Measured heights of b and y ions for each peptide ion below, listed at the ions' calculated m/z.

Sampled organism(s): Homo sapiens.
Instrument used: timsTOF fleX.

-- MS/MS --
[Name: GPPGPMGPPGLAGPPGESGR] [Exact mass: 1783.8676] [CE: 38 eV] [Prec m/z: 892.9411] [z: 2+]
         M/Z      rel_int   assignment
     940.485           46          y10
     958.482           12          b11
     997.506           50          y11
    1029.519           41          b12
    1086.540           43          b13
    1094.559           41          y12
    1248.633          100          y14

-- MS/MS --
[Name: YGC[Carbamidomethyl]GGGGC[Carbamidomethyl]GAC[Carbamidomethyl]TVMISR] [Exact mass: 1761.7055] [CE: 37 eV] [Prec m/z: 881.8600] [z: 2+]
         M/Z      rel_int   assignment
     866.422           89           y7
     897.298           39          b10
     937.459          100           y8
     994.481           16           y9
    1154.511           81          y10

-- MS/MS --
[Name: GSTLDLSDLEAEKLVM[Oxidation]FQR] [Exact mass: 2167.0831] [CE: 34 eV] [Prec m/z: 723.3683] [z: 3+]
         M/Z      rel_int   assignment
     680.336           38        b13^2
     696.350          100           y5
     847.943           23        y14^2
     902.447           11           b9
     905.456           56        y15^2
     937.529           12           y7
     961.998           89        y16^2
    1012.522           54        y17^2
    1066.571           12           y8
    1137.609           56           y9

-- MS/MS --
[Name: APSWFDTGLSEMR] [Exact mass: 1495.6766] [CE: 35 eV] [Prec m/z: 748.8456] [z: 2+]
         M/Z      rel_int   assignment
     442.208            1           b4
     793.387            1           y7
     805.352            1           b7
     862.373            5           b8
     908.414            4           y8
     975.457            6           b9
    1055.483          100           y9
    1062.489            2          b10
    1191.532            3          b11
    1241.562            4          y10
    1328.594            3          y11

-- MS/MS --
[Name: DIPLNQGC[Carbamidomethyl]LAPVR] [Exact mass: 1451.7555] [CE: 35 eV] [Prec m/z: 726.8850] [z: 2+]
         M/Z      rel_int   assignment
     900.472          100           y8
    1011.493           54           b9
    1014.515           87           y9
    1127.599           62          y10
    1224.652           56          y11

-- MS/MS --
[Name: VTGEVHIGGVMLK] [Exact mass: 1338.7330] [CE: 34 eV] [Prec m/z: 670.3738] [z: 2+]
         M/Z      rel_int   assignment
     850.442           50           b9
     854.492           50           y8
     949.510           26          b10
     953.560           32           y9
    1080.551           28          b11
    1139.624          100          y11
    1193.635           78          b12

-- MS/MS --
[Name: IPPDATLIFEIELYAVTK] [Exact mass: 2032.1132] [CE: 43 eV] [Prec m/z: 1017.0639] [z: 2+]
         M/Z      rel_int   assignment
     821.477          100           b8
     823.456           70           y7
     936.540           20           y8
     968.545           38           b9
    1065.583           35           y9
    1097.588           56          b10
    1539.867           33          y13

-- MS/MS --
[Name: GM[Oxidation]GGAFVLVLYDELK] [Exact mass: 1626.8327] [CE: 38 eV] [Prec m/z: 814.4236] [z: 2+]
         M/Z      rel_int   assignment
     749.365           15           b8
     879.482           53           y7
     961.518           66          b10
     992.566           56           y8
    1091.635          100           y9

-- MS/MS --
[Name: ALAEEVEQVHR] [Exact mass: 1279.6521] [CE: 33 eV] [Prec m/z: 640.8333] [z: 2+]
         M/Z      rel_int   assignment
     742.362           19           b7
     870.420           64           b8
     896.458           17           y7
     969.489          100           b9
    1025.501           62           y8
    1096.538           79           y9

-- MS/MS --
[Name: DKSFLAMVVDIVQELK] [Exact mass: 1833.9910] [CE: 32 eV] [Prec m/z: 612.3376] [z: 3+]
         M/Z      rel_int   assignment
     788.408           88        b14^2
     844.477           20           y7
     892.460           71           b8
     943.546           17           y8
    1042.614          100           y9
    1106.555           15          b10